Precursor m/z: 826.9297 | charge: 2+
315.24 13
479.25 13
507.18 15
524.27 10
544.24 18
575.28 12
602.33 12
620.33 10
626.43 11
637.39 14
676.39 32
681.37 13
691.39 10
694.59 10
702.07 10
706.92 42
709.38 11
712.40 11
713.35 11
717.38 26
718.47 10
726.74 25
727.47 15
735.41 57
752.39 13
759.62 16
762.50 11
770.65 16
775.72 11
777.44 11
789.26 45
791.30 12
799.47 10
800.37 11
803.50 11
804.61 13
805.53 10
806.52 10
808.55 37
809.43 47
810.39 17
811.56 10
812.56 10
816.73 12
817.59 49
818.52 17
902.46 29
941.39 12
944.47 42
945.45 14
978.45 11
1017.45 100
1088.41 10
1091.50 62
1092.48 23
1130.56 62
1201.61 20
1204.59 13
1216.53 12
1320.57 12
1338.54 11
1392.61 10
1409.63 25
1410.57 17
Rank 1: AEFTLFNLDSTVAPK
P(correct): 0.99
Modified residues: none; Chemical formula: C76H117N17O24; Mass error: -0.5 ppm; Intensity explained: 30%; Bonds covered: 7 of 14; Species: Magallana gigas
Peaks accounted for: 315.24 [y3]; 544.24 [b5-H2O]; 602.33 [y6]; 681.37 [a6]; 691.39 [b6-H2O]; 709.38 [b6]; 717.38 [y7]; 718.47 [y7 M+1]; 817.59 [prec-H2O^2]; 944.47 [y9]; 945.45 [y9 M+1]; 1091.50 [y10]; 1092.48 [y10 M+1]; 1204.59 [y11]; 1320.57 [b12-H2O]; 1338.54 [b12]; 1392.61 [b13-NH3]; 1409.63 [b13]; 1410.57 [b13 M+1]

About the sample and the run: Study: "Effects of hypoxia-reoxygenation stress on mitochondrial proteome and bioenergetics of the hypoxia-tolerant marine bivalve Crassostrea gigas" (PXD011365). The sample was sourced from Magallana gigas. Digestion: trypsin. Fragmentation: CID. Low-resolution MS/MS; allow 0.5 m/z on fragment masses.